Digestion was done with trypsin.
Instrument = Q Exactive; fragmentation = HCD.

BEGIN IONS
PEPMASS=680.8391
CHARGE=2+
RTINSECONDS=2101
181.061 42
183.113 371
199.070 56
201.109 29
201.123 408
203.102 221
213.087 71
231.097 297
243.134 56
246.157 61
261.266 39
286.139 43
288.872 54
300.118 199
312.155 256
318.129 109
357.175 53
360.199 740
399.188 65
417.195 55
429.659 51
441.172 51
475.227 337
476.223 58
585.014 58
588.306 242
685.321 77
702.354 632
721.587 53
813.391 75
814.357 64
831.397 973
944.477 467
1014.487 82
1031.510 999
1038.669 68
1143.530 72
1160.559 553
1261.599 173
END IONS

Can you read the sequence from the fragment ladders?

Given a precursor m/z of 680.8391 and a charge of 2+, the neutral mass equals 1359.664 Da.

Start at 19.018 (water plus a proton) and follow the y series from the C-terminus:
y2 246.157: +227.139 = a gap that may be A + R, or L/I + N, or Q + V (this step gives no order)
y3 360.199: +114.042 = N
y4 475.227: +115.028 = D
y5 588.306: +113.079 = L/I
y6 702.354: +114.048 = N
y7 831.397: +129.043 = E
y8 944.477: +113.080 = L/I
y9 1031.510: +87.033 = S
y10 1160.559: +129.049 = E
y11 1261.599: +101.040 = T
From the final y ion to the full peptide (MH+): 99.07 = V

From the N-terminus, the b series, with one proton (1.007) as its origin:
b2 201.123: +200.116 = a gap that may be L/I + S, or T + V (this step gives no order)
b4 417.195: +216.072 = a gap that may be D + T, or E + S (this step gives no order)

Result: VTESLENLDN[227.139 Da], incomplete where a mass is shown. L is written for L/I.

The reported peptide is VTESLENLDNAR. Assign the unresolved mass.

Gap 227.139 -> AR (227.138)
Its calculated mass is 1359.663 Da, and the precursor gives 1359.664.

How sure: 0.99
Peaks accounted for: 183.113 (b2-18), 201.123 (b2), 203.102 (internal-TE-28), 213.087 (internal-TE-18), 231.097 (internal-TE), 243.134 (internal-LE), 246.157 (y2), 300.118 (internal-TES-18), 312.155 (b3-18), 318.129 (internal-TES), 357.175 (internal-LEN), 360.199 (y3), 399.188 (b4-18), 417.195 (b4), 475.227 (y4), 588.306 (y5), 685.321 (y6-17), 702.354 (y6), 813.391 (y7-18), 814.357 (y7-17), 831.397 (y7), 944.477 (y8), 1014.487 (y9-17), 1031.510 (y9), 1143.530 (y10-17), 1160.559 (y10), 1261.599 (y11)